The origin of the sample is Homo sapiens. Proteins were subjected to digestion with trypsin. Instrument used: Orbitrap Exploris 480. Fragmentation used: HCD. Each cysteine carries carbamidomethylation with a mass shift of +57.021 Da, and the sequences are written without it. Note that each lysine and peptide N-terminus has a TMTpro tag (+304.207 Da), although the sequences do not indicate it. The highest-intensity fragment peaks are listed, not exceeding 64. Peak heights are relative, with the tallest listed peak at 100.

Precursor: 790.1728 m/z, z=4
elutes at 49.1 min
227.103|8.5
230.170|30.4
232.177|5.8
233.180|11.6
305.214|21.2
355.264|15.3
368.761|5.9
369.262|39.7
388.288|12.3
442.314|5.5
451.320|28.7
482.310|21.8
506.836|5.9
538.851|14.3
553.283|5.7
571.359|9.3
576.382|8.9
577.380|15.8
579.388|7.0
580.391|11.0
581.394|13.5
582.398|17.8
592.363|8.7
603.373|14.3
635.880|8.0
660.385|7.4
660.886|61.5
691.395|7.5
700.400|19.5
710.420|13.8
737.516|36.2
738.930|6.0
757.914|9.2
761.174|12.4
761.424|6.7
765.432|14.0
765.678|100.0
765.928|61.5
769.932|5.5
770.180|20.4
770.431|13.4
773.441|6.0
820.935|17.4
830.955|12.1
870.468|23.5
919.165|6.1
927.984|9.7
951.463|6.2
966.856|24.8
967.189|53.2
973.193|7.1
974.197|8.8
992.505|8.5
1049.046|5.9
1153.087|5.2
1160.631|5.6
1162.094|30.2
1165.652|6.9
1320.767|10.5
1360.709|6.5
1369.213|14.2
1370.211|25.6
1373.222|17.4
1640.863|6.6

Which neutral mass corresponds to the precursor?
A neutral mass of 3156.662 Da follows from (m/z − 1.00728) × 4.

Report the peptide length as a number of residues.
16 residues.

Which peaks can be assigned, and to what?
y1 +K (451.320), y2 2+ +K (442.314), y3 2+ +E (506.836), y4 2+ +E (571.359), y5 2+ +E (635.880), y6 2+ +E (700.400), y7 2+ +D (757.914), b1 +K (737.516), b1 2+ (369.262), b3 2+ +PE (482.310), b4 2+ +I (538.851), b5 2+ +E (603.373), b6 +D (1320.767), b6 2+ (660.886), b7 2+ +V (710.420), b8 2+ +G (738.930), y6-H2O 2+ (691.395), y9-H3PO4 (1640.863), y9-H3PO4 2+ (820.935), y10-H3PO4 2+ (870.468), y11-H3PO4 2+ (927.984), y12-H3PO4 2+ (992.505), y13-H3PO4 2+ (1049.046), y15-H3PO4 2+ (1162.094), b9-H3PO4 2+ (773.441), b10-H3PO4 2+ (830.955), precursor-H3PO4 4+ (765.678), int. PE (227.103), tag ion (305.214), precursor-H3PO4 4+ isotope (765.928)

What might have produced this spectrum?
KPEIEDVGS(ph)DEEEEKK (0.99)

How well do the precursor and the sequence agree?
Compared with the calculated m/z (790.1719), the error amounts to +1.1 ppm.